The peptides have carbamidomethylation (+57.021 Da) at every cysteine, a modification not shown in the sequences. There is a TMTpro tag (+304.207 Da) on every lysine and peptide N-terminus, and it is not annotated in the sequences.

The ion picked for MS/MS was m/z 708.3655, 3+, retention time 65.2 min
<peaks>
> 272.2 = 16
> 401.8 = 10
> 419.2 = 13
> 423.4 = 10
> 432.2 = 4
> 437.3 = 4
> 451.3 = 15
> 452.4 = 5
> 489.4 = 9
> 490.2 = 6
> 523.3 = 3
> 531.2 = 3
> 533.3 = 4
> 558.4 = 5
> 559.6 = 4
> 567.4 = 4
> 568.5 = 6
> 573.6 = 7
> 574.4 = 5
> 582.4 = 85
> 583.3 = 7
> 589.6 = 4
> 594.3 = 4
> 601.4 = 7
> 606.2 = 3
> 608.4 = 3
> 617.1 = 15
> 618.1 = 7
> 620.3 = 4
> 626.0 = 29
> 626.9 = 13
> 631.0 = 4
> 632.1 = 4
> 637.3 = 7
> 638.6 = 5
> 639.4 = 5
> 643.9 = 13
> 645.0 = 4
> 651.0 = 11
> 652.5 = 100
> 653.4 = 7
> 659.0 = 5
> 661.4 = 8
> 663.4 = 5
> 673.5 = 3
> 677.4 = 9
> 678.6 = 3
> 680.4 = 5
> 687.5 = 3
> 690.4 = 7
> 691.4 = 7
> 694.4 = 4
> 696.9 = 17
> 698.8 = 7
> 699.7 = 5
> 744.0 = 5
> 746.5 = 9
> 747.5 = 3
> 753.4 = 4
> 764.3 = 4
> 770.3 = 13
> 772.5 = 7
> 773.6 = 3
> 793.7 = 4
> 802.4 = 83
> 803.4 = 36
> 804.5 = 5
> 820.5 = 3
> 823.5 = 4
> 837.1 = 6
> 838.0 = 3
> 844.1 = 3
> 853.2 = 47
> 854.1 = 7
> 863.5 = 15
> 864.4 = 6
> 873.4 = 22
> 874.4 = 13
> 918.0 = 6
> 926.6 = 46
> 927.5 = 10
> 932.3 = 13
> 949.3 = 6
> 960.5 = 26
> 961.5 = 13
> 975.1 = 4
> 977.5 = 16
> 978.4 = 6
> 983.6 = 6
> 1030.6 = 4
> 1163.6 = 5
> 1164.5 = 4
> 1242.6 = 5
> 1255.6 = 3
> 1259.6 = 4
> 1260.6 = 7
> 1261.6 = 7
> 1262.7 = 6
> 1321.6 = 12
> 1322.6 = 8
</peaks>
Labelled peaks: y2 272.2; y3 419.2; y7 802.4; y7^2+ 401.8; y8 873.4; y8^2+ 437.3; y9 960.5; y11 1260.6; y11^2+ 631.0; y12^2+ 680.4; b4 677.4; b5 764.3; b6 863.5; b7 977.5; b8 1163.6; b8^2+ 582.4; b9^2+ 626.0; b10 1321.6; b14^2+ 853.2; b15^2+ 926.6; b9-18^2+ 617.1; b10-18^2+ 652.5; b7^2+ or b2-18 489.4; b4 isotope 678.6; y7 isotope 803.4; b6 isotope 864.4; y8 isotope 874.4; y9 isotope 961.5; b7 isotope 978.4; b8 isotope 1164.5; b10 isotope 1322.6
Potential peptides:
  SDVASVNWSAPSQAFPR | 99%
Formula: C88[13C]7H144N24[15N]2O29 | Intensity explained: 62% | Bonds covered: 9 of 16 | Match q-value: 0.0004 | Protein match: Tubulin-specific chaperone D (TBCD, Q9BTW9) | Location: 952-968 | Protein's organism: Homo sapiens

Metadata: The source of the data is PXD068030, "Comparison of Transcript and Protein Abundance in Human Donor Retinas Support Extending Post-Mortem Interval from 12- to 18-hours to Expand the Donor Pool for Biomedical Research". Biological source: Homo sapiens. Recorded for this sample: material: retina (macular punch inferior to fovea); mixed in multiplex: post-mortem interval 12 h and 18 h, 7 donors; fraction: high pH fraction 26% acetonitrile. Protease for the digest: trypsin. MS/MS on Orbitrap Eclipse, fragmentation by CID. Fragment m/z values are accurate only to about 0.5.